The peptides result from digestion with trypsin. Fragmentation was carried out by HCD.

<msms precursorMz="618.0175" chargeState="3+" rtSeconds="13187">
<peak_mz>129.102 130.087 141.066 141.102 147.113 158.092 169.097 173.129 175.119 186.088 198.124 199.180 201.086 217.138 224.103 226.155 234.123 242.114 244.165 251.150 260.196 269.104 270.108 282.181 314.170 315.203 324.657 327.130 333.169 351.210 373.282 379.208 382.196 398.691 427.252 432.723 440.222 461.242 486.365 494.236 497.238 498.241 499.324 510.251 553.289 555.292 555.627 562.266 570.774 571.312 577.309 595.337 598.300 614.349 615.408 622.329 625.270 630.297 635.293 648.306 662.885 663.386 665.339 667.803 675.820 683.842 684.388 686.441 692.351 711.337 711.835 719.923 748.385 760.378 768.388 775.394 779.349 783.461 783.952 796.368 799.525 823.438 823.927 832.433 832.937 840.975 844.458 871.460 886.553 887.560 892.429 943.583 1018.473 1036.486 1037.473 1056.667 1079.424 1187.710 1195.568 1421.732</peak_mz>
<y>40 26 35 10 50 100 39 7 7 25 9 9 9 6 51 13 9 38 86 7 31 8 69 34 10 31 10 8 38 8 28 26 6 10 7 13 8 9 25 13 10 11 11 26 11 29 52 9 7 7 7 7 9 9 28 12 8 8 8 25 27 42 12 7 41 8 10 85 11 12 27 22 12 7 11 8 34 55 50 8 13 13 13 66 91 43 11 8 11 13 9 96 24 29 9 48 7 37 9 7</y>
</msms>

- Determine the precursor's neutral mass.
  The m/z less the proton mass (1.00728), all multiplied by 3, is 1851.031 Da.

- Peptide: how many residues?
  17 residues long.

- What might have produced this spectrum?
  (carb)-KDGALHMIGSLAEILLK
Confidence: very high

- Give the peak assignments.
  y1-H2O+ 129.102
y1-NH3+ 130.087
y1+ 147.113
y2+ 260.196
b2-NH3+ 270.108
int(LAE) 314.170
b6-NH3++ 324.657
b3-NH3+ 327.130
b6++ 333.169
y3+ 373.282
int(GALH) 379.208
b7++ 398.691
int(LAEI) 427.252
y4+ 486.365
y5+ 615.408
b6-NH3+ 648.306
y12++ 662.885
y12++ iso1 663.386
b6+ 665.339
b13++ 683.842
y6+ 686.441
b7-NH3+ 779.349
y15++ 783.461
b7+ 796.368
y7+ 799.525
y16++ 840.975
b16-H2O++ 844.458
y8+ 886.553
b8-NH3+ 892.429
y9+ 943.583
b10-NH3+ 1036.486
y10+ 1056.667
y11+ 1187.710

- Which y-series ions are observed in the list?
  y1, y2, y3, y4, y5, y6, y7, y8, y9, y10, y11, y12, y15 and y16.

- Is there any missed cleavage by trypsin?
  The peptide has 1, after K1.